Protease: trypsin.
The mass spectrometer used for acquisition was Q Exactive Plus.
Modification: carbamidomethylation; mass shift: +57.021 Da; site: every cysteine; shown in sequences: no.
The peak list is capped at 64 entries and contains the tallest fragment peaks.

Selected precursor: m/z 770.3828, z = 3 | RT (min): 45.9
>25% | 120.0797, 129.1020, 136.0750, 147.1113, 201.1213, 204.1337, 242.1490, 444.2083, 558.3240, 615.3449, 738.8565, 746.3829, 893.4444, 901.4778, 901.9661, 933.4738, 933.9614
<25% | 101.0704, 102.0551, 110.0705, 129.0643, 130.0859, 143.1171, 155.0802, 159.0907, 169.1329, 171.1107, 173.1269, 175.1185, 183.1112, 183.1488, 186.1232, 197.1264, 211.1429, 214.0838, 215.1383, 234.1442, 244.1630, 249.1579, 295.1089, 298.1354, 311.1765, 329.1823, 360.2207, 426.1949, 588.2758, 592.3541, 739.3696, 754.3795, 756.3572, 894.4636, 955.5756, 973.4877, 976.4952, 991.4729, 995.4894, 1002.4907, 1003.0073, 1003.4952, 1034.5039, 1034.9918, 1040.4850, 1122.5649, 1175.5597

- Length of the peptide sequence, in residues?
  Residue count: 23.

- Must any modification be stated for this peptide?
  Yes, the peptide is modified: oxidation on M14.

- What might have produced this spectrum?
  1. AGLSDPGRPIASFM[Oxidation]FMGPTGVGK (confidence 0.99)

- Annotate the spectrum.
  y1 (147.11); y2 (204.13); y4 (360.22); y6 (558.32); y7 (615.34); y8 (746.38); y9 (893.44); y10 (1040.49); y18++ (933.47); y20++ (1034.50); b2 (129.06); b3 (242.15); b4 (329.18); b5 (444.21); b8 (754.38); y1-H2O (129.10); y1-NH3 (130.09); y2-H2O (186.12); b4-H2O (311.18); b5-H2O (426.19); a2 (101.07); int(GL-CO) (143.12); int(PG) (155.08); int(GL) (171.11); int(LS-CO) (173.13); int(LS-H2O) (183.11); int(PI-CO) (183.15); int(LS) (201.12); int(PI) (211.14); int(FM[Oxidation]) (295.11); int(PGRPIA) (592.35); imm. F (120.08)